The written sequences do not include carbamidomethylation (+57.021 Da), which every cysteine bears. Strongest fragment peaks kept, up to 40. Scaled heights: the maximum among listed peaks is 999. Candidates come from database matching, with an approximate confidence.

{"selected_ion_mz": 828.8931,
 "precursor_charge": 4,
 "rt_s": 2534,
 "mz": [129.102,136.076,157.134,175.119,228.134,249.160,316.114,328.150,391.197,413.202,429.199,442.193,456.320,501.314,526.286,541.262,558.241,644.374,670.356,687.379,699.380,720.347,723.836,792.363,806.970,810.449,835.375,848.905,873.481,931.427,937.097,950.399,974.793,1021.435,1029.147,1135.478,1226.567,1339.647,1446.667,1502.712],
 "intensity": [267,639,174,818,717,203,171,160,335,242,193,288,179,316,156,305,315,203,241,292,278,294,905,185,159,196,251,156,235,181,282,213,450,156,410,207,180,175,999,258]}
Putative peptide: [+43.0058]-ALYLQQRPEDETELHPTLNADDQECKR
Est. probability: 0.90
Modifications: carbamylation on the N-terminus
Precursor mass error: -1.3 ppm
Bonds covered: 12 of 26
Species: Homo sapiens
Precursor neutral mass: 3311.543 Da
Residues whose order the peaks leave open: A1-L2, Q5-E13, P16-L18, Q23-K26
Annotated peaks:
1446.667  y12
723.836  y12^2
175.119  y1
228.134  b2
136.076  immonium Y
974.793  y24^3
1029.147  y25^3
391.197  b3
720.347  y5
937.097  y23^3
835.375  y6
950.399  y7
1135.478  y9
792.363  y13^2
848.905  y14^2
1021.435  y8

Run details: The sample under study is from Homo sapiens. Recorded for this sample: clinical group: histologically normal; time: adult; material: natural killer cells; extract: basic reversed-phase peptide fractionation; method: basic reversed-phase fractionation, LTQ Orbitrap Elite; fraction: 24. The digesting enzyme was trypsin. Fragmentation used: HCD.